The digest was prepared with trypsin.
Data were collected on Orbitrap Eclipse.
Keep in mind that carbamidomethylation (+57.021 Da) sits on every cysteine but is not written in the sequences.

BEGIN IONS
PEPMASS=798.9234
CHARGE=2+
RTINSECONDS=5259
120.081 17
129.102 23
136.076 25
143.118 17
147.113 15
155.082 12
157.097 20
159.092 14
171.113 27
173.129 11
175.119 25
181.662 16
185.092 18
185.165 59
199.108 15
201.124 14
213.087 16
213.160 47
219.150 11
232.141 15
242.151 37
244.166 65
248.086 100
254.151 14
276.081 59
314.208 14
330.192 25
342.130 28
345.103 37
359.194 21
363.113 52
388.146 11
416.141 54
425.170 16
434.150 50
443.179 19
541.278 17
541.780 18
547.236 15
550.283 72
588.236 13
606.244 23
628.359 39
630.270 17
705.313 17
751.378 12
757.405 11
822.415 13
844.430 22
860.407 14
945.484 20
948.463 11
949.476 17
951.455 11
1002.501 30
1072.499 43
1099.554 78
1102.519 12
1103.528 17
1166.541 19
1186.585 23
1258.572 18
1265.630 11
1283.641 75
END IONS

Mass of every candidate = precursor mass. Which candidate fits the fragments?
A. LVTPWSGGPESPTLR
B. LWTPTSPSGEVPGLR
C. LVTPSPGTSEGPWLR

LVTPSPGTSEGPWLR (C).

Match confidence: 99%
Explained peaks:
1099.554	y10
1283.641	y12
550.283	y10++
185.165	a2
213.160	b2
628.359	y5
1002.501	y9
175.119	y1
1186.585	y11
844.430	y7
945.484	y8
541.780	y10-H2O++ isotope
541.278	y10-H2O++
314.208	b3
159.092	imm(W)
1265.630	y12-H2O
757.405	y6
Probable co-eluting peptide: VFSVNTEAFVGTDGR, 2+, precursor 799.90. Ions: y2 232.141, y7 751.378, y8 822.415, y9 951.455, y11 1166.541